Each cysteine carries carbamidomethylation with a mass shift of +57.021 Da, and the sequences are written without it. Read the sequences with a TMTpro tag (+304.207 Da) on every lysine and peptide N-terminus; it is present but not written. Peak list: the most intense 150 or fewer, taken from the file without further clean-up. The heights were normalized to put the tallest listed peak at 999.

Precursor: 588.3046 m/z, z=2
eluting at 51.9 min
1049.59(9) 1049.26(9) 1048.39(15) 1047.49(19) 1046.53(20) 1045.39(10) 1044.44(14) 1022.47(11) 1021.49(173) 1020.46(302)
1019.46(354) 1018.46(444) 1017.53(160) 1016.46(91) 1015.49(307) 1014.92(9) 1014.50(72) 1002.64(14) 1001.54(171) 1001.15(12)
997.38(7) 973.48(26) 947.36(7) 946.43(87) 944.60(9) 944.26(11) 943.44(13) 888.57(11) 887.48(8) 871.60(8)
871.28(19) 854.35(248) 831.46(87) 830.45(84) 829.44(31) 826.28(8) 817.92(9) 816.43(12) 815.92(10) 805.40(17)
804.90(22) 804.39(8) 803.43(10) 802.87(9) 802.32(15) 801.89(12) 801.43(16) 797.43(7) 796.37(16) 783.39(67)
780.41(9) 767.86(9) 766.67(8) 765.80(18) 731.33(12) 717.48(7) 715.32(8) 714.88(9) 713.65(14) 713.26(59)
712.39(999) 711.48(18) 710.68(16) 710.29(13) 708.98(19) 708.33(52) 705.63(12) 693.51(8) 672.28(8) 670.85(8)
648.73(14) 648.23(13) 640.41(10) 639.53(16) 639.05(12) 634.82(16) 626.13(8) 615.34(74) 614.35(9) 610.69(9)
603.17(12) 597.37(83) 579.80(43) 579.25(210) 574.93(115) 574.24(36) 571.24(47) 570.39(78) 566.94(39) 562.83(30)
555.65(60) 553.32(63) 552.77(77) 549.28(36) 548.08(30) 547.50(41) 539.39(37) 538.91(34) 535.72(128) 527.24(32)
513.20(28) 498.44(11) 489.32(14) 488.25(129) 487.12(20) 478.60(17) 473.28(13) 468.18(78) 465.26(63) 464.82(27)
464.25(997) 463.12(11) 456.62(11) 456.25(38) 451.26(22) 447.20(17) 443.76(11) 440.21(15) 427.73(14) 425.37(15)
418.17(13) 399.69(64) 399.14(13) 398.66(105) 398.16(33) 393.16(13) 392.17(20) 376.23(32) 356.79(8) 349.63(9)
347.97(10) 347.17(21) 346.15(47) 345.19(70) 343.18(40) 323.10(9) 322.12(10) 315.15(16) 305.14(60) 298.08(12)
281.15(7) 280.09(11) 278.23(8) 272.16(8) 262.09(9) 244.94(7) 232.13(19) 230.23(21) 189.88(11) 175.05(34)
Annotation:
m/z 712.39: b3
m/z 464.25: y4
m/z 854.35: b5
m/z 1001.54: b6
m/z 597.37: b2
m/z 468.18: b1
m/z 783.39: b4
m/z 305.14: y2-NH3
m/z 713.26: b3 M+1
m/z 708.33: y6
m/z 175.05: y1
m/z 376.23: y3-NH3
m/z 973.48: a6
m/z 1002.64: b6 M+1
Top candidate: YEDAAFR
Est. probability: 0.99
Mods: only the fixed ones
Formula: C47[13C]7H79N11[15N]2O16
Calculated mass: 1174.5943 Da
Matched intensity: 36%
Cleavages seen: 6 of 6
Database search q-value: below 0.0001
From protein: Proline iminopeptidase (KY5_1937c, A0A291Q637)
Position in protein: 219-225
Species: Streptomyces formicae
Residues whose order the peaks leave open: none

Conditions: Taxon: Streptomyces formicae. Recorded for this sample: material: whole-cell biomass; medium: SFM agar; time: 5 days growth. The peptides result from digestion with trypsin. Run on Orbitrap Eclipse, fragmented with CID. Fragments were measured at unit resolution, so match them within 0.5 m/z.